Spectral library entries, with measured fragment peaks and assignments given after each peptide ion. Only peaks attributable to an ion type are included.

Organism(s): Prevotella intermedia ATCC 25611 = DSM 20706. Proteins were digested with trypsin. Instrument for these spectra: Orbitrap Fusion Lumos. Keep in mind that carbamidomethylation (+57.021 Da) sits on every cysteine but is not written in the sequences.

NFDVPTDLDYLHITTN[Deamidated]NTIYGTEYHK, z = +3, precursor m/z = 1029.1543
110.071/0.13 imm(H)
120.081/0.15 imm(F)
234.124/0.58 a2
245.092/0.28 b2-NH3
251.150/0.06 int(LH)
262.119/1.00 b2
263.103/0.08 int(FD)
266.161/0.08 y2-H2O
284.172/0.18 y2
301.130/0.06 int(YH)
314.135/0.13 int(PTD)
359.135/0.12 b3-H2O
360.119/0.16 b3-NH3
377.146/0.94 b3
414.214/0.04 int(YLH)
427.219/0.05 int(PTDL)
447.236/0.11 y3
448.220/0.04 a4
449.204/0.05 y7 2+
476.215/0.06 b4
542.246/0.21 int(PTDLD)
576.279/0.06 y4
677.319/0.07 y5
705.310/0.11 int(PTDLDY)
734.348/0.17 y6
897.413/0.27 y7
1010.495/0.05 y8
1111.542/0.06 y9
1207.573/0.05 y10-H2O
1225.585/0.25 y10
1296.612/0.06 y22-H2O 2+
1297.117/0.10 y22-NH3 2+
1305.622/0.23 y22 2+
1340.612/0.16 y11
1441.661/0.08 y12
1524.694/0.06 y13-H2O
1542.706/0.26 y13
1655.790/0.11 y14
1792.851/0.11 y15
Estimated confidence: high, 98%

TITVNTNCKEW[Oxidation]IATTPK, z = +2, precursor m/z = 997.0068
129.102/0.12 y1-H2O
130.086/0.04 y1-NH3
147.113/0.12 y1
173.128/0.13 int(TV-CO)
187.144/0.47 a2
201.124/0.09 int(TV)
215.139/0.42 b2
216.098/0.08 int(NT)
226.155/0.15 y2-H2O
244.165/1.00 y2
289.131/0.04 int(CK)
298.176/0.34 b3-H2O
315.166/0.09 int(TVN)
316.187/0.36 b3
345.214/0.20 y3
397.245/0.16 b4-H2O
446.260/0.11 y4
517.298/0.19 y5
682.320/0.05 b11 2+
789.885/0.05 y13 2+
790.383/0.09 y13 2+ M+1
814.445/0.48 y7-H2O
880.934/0.05 y15-H2O 2+
889.938/0.15 y15 2+
961.500/0.10 y8
962.499/0.10 y8 M+1
988.490/0.09 prec-NH3 2+
1144.539/0.07 b10-NH3
1161.556/0.16 b10
1249.616/0.08 y10
1346.643/0.06 y11-NH3
1464.707/0.10 y12
1578.755/0.17 y13
Estimated confidence: fairly high, 90%

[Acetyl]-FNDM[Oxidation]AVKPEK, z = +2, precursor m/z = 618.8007
120.081/0.21 imm(F)
129.102/0.32 y1-H2O
130.086/0.15 y1-NH3
143.118/0.11 int(AV-CO)
147.113/0.38 y1
162.092/0.83 a1
171.113/0.15 int(AV)
227.103/0.18 int(PE)
258.145/0.11 y2-H2O
276.156/0.21 y2
286.119/0.23 b2-H2O
304.130/0.14 b2
334.107/0.14 int(DM[Oxidation]A)
355.198/0.10 y3-H2O
373.209/1.00 y3
419.157/0.16 b3
433.176/0.12 int(DM[Oxidation]AV)
483.293/0.09 y4-H2O
501.303/0.38 y4
548.181/0.09 b4-H2O
549.169/0.08 b4-NH3
566.192/0.12 b4
600.372/0.12 y5
609.797/0.24 prec-H2O 2+
637.229/0.11 b5
671.409/0.20 y6
754.445/0.07 y7-CH4SO
818.443/0.09 y7
869.471/0.22 y8-CH4SO
933.470/0.23 y8
983.513/0.07 y9-CH4SO
1047.511/0.10 y9
Estimated confidence: fairly high, 90%

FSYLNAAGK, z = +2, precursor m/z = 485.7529
84.080/0.03 imm(K-NH3)
86.096/0.10 imm(L/I)
87.055/0.03 imm(N)
120.081/1.00 imm(F)
129.102/0.08 y1-H2O
130.086/0.02 y1-NH3
136.076/0.33 imm(Y)
147.113/0.07 y1
186.087/0.03 int(NA)
204.134/0.09 y2
207.113/0.36 a2
217.097/0.03 b2-H2O
223.108/0.06 int(SY-CO)
228.135/0.02 int(LN)
235.108/0.12 b2
249.160/0.06 int(YL-CO)
251.103/0.03 int(SY)
257.125/0.02 int(NAA)
275.172/0.10 y3
277.155/0.03 int(YL)
299.172/0.03 int(LNA)
346.209/0.09 y4
368.703/0.02 y7 2+
370.209/0.03 int(LNAA)
380.162/0.04 b3-H2O
391.199/0.03 int(YLN)
398.171/0.02 b3
443.228/0.03 y5-NH3
460.253/0.21 y5
462.237/0.02 int(YLNA)
573.337/0.22 y6
736.401/0.29 y7
805.423/0.02 y8-H2O
823.433/0.28 y8
Estimated confidence: high, 99%